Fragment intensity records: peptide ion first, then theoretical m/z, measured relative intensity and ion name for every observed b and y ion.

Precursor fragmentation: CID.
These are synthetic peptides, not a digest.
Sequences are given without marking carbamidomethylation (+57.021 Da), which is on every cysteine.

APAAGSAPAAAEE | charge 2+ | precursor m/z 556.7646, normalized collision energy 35
• m/z:169.097 | height:3 | ann:b2
• m/z:240.134 | height:25 | ann:b3
• m/z:277.103 | height:232 | ann:y2
• m/z:311.171 | height:39 | ann:b4
• m/z:348.140 | height:240 | ann:y3
• m/z:368.193 | height:18 | ann:b5
• m/z:419.177 | height:450 | ann:y4
• m/z:455.225 | height:71 | ann:b6
• m/z:490.214 | height:16 | ann:y5
• m/z:526.262 | height:455 | ann:b7
• m/z:587.267 | height:545 | ann:y6
• m/z:623.315 | height:10 | ann:b8
• m/z:658.304 | height:77 | ann:y7
• m/z:694.352 | height:214 | ann:b9
• m/z:745.336 | height:14 | ann:y8
• m/z:765.389 | height:705 | ann:b10
• m/z:802.358 | height:64 | ann:y9
• m/z:836.426 | height:999 | ann:b11
• m/z:873.395 | height:23 | ann:y10
• m/z:944.432 | height:1 | ann:y11
• m/z:965.469 | height:867 | ann:b12

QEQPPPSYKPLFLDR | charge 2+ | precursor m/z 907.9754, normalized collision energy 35
• m/z:258.108 | height:5 | ann:b2
• m/z:290.146 | height:9 | ann:y2
• m/z:386.167 | height:56 | ann:b3
• m/z:403.230 | height:29 | ann:y3
• m/z:483.220 | height:11 | ann:b4
• m/z:526.300 | height:11 | ann:y8²⁺
• m/z:528.261 | height:18 | ann:b9²⁺
• m/z:550.298 | height:40 | ann:y4
• m/z:580.273 | height:19 | ann:b5
• m/z:618.343 | height:68 | ann:y10²⁺
• m/z:633.330 | height:46 | ann:b11²⁺
• m/z:663.382 | height:14 | ann:y5
• m/z:666.869 | height:132 | ann:y11²⁺
• m/z:677.325 | height:8 | ann:b6
• m/z:706.864 | height:39 | ann:b12²⁺
• m/z:715.396 | height:999 | ann:y12²⁺
• m/z:760.435 | height:241 | ann:y6
• m/z:763.406 | height:26 | ann:b13²⁺
• m/z:764.357 | height:32 | ann:b7
• m/z:779.425 | height:96 | ann:y13²⁺
• m/z:843.946 | height:46 | ann:y14²⁺
• m/z:888.530 | height:80 | ann:y7
• m/z:927.421 | height:13 | ann:b8
• m/z:1051.594 | height:30 | ann:y8
• m/z:1055.516 | height:19 | ann:b9
• m/z:1152.568 | height:6 | ann:b10
• m/z:1235.678 | height:82 | ann:y10
• m/z:1265.652 | height:5 | ann:b11
• m/z:1332.731 | height:125 | ann:y11
• m/z:1412.721 | height:31 | ann:b12
• m/z:1429.784 | height:313 | ann:y12
• m/z:1557.842 | height:4 | ann:y13
• m/z:1640.832 | height:57 | ann:b14
• m/z:1686.885 | height:5 | ann:y14

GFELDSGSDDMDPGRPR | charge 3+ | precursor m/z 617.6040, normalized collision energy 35
• m/z:175.119 | height:6 | ann:y1
• m/z:205.097 | height:112 | ann:b2
• m/z:243.151 | height:89 | ann:y4²⁺
• m/z:272.172 | height:22 | ann:y2
• m/z:291.677 | height:160 | ann:y5²⁺
• m/z:334.140 | height:186 | ann:b3
• m/z:349.191 | height:27 | ann:y6²⁺
• m/z:414.711 | height:92 | ann:y7²⁺
• m/z:428.273 | height:29 | ann:y3
• m/z:447.224 | height:133 | ann:b4
• m/z:472.224 | height:78 | ann:y8²⁺
• m/z:485.294 | height:40 | ann:y4
• m/z:529.738 | height:72 | ann:y9²⁺
• m/z:562.251 | height:155 | ann:b5
• m/z:573.254 | height:219 | ann:y10²⁺
• m/z:582.347 | height:297 | ann:y5
• m/z:601.765 | height:316 | ann:y11²⁺
• m/z:645.281 | height:205 | ann:y12²⁺
• m/z:649.283 | height:112 | ann:b6
• m/z:697.374 | height:50 | ann:y6
• m/z:702.794 | height:899 | ann:y13²⁺
• m/z:706.304 | height:47 | ann:b7
• m/z:759.336 | height:892 | ann:y14²⁺
• m/z:793.336 | height:62 | ann:b8
• m/z:823.857 | height:999 | ann:y15²⁺
• m/z:828.414 | height:79 | ann:y7
• m/z:838.846 | height:80 | ann:b16²⁺
• m/z:908.363 | height:20 | ann:b9
• m/z:943.441 | height:7 | ann:y8
• m/z:1023.390 | height:51 | ann:b10
• m/z:1058.468 | height:5 | ann:y9
• m/z:1154.431 | height:2 | ann:b11
• m/z:1202.522 | height:5 | ann:y11
• m/z:1269.458 | height:16 | ann:b12

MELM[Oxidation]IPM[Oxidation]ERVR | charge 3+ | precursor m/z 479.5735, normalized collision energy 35
• m/z:175.119 | height:11 | ann:y1
• m/z:215.648 | height:12 | ann:y3²⁺
• m/z:261.090 | height:134 | ann:b2
• m/z:274.187 | height:2 | ann:y2
• m/z:280.169 | height:3 | ann:y4²⁺
• m/z:353.687 | height:5 | ann:y5²⁺
• m/z:374.174 | height:36 | ann:b3
• m/z:402.213 | height:86 | ann:y6²⁺
• m/z:430.288 | height:24 | ann:y3
• m/z:458.755 | height:999 | ann:y7²⁺
• m/z:521.210 | height:18 | ann:b4
• m/z:532.273 | height:172 | ann:y8²⁺
• m/z:559.331 | height:5 | ann:y4
• m/z:588.815 | height:822 | ann:y9²⁺
• m/z:631.801 | height:6 | ann:b10²⁺
• m/z:634.294 | height:15 | ann:b5
• m/z:653.336 | height:383 | ann:y10²⁺
• m/z:706.366 | height:3 | ann:y5
• m/z:731.347 | height:66 | ann:b6
• m/z:803.419 | height:2 | ann:y6
• m/z:1007.425 | height:1 | ann:b8
• m/z:1063.539 | height:1 | ann:y8
• m/z:1163.526 | height:1 | ann:b9

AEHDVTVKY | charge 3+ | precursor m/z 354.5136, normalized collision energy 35
• m/z:169.577 | height:12 | ann:b3²⁺
• m/z:182.081 | height:169 | ann:y1
• m/z:201.087 | height:66 | ann:b2
• m/z:205.126 | height:69 | ann:y3²⁺
• m/z:227.090 | height:303 | ann:b4²⁺
• m/z:255.650 | height:553 | ann:y4²⁺
• m/z:276.624 | height:239 | ann:b5²⁺
• m/z:305.184 | height:151 | ann:y5²⁺
• m/z:310.176 | height:264 | ann:y2
• m/z:327.148 | height:445 | ann:b6²⁺
• m/z:338.146 | height:50 | ann:b3
• m/z:362.697 | height:16 | ann:y6²⁺
• m/z:376.682 | height:8 | ann:b7²⁺
• m/z:409.245 | height:990 | ann:y3
• m/z:431.227 | height:218 | ann:y7²⁺
• m/z:440.730 | height:35 | ann:b8²⁺
• m/z:453.173 | height:680 | ann:b4
• m/z:495.748 | height:272 | ann:y8²⁺
• m/z:510.292 | height:999 | ann:y4
• m/z:552.241 | height:301 | ann:b5
• m/z:609.361 | height:90 | ann:y5
• m/z:653.289 | height:48 | ann:b6
• m/z:724.388 | height:3 | ann:y6
• m/z:752.357 | height:34 | ann:b7